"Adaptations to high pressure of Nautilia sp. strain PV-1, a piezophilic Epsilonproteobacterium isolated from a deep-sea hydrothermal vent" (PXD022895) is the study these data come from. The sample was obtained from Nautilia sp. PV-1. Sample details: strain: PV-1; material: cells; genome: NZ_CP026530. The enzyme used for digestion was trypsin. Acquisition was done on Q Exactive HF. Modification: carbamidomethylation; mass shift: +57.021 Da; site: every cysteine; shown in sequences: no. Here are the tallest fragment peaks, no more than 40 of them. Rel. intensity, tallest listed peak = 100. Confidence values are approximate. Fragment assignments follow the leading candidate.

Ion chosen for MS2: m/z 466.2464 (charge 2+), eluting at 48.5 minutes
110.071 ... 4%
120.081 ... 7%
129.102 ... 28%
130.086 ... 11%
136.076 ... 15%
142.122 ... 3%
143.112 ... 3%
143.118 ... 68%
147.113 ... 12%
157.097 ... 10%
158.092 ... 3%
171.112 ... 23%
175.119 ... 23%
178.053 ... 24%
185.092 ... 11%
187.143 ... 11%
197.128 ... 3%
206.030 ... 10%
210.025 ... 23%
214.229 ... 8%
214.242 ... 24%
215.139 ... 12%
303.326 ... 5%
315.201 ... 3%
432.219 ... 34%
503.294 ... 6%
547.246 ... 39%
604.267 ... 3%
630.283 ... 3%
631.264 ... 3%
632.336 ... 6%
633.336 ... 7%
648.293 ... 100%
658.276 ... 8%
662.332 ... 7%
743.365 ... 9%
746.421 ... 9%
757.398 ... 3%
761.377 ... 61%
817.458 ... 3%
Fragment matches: 175.12 [y1] | 432.22 [y3] | 547.25 [y4] | 648.29 [y5] | 761.38 [y6] | 171.11 [b2] | 158.09 [y1-NH3] | 630.28 [y5-H2O] | 631.26 [y5-NH3] | 743.37 [y6-H2O] | 143.12 [a2] | 187.14 [internal LT-CO] | 197.13 [internal LT-H2O] | 215.14 [internal LT]
Assignment: GLLTDQER (prob. 0.99)
Modifications: none; Chemical formula: C38H66N12O15; Calculated mass: 930.4771 Da; Precursor mass error: +1.3 ppm; Intensity explained: 61%; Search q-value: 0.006; Order not fixed by the main ion series: G1-L2, Q6-E7